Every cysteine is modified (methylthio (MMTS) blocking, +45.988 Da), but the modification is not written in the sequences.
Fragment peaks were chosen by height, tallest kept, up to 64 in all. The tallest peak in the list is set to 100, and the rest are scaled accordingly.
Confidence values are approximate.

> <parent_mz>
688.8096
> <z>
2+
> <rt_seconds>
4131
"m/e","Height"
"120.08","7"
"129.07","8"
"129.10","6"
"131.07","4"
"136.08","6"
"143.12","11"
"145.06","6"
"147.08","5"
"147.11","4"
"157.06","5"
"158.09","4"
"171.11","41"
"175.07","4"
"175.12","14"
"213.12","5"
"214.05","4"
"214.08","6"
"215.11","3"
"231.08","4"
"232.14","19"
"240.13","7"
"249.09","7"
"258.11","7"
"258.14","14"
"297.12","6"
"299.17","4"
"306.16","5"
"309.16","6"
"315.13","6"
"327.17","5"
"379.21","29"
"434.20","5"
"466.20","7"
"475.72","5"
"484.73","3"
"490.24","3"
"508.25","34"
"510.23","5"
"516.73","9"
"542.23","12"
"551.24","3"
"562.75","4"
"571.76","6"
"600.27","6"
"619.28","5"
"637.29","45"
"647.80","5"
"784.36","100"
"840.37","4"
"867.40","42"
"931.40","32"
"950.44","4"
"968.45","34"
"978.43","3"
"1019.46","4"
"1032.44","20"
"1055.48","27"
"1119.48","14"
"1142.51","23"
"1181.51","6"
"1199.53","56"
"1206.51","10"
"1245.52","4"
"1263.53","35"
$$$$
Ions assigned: imm. F = 120.08, a2 = 143.12, internal-GS = 145.06, internal-SS-CO = 147.08, internal-SS-H2O = 157.06, y1-NH3 = 158.09, b2 = 171.11, internal-SS = 175.07, y1 = 175.12, y2-NH3 = 215.11, internal-TM[Oxidation]-H2O = 231.08, y2 = 232.14, b3-H2O = 240.13, internal-TM[Oxidation] = 249.09, b3 = 258.14, b4-H2O = 327.17, y3 = 379.21, y7-CH4SO++ = 434.20, y7++ = 466.20, y8-CH4SO++ = 484.73, y4-H2O = 490.24, y4 = 508.25, y8++ = 516.73, y9-H2O++ = 551.24, y5-H2O = 619.28, y5 = 637.29, y6 = 784.36, y7-CH4SO = 867.40, y7 = 931.40, y8-CH4SO = 968.45, y8 = 1032.44, y9-CH4SO = 1055.48, y9 = 1119.48, y10-CH4SO = 1142.51, y11-CH4SO = 1199.53, y10 = 1206.51, y11-H2O = 1245.52, y11 = 1263.53
Sequence: IGSSTM[Oxidation]FEEFGR
P(correct): 0.99
Could also be: none
Monoisotopic mass: 1375.6078 Da; Precursor mass error: -2.3 ppm; Intensity explained: 83%; Cleavages seen: 11 of 11; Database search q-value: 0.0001; Observed mass: 1375.605 Da; Order not fixed by the main ion series: none

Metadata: Sample: Marchantia polymorpha. Protease used: trypsin. The fragmentation method was HCD, and the measurements were made on Orbitrap Exploris 480.